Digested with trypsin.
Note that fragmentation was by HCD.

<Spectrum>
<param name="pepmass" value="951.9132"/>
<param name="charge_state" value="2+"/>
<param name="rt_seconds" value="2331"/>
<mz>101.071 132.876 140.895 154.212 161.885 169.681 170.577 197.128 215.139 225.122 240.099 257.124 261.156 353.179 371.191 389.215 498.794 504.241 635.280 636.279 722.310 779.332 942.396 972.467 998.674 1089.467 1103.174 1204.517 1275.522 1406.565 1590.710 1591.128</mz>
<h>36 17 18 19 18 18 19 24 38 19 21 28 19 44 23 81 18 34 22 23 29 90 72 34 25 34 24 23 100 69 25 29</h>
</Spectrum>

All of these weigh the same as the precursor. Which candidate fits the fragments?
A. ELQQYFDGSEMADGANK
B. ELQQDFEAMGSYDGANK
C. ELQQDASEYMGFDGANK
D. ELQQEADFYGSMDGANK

D
Matched b and y fragment ions: 4 for A, 5 for B, 4 for C and 10 for D.

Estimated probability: 99%
Peak assignments:
mz,ion
261.156,y2
389.215,y4
504.241,y5
635.280,y6
722.310,y7
779.332,y8
942.396,y9
1089.467,y10
1275.522,y12
371.191,b3
225.122,b2-H2O
353.179,b3-H2O
215.139,a2
257.124,QQ internal
101.071,imm Q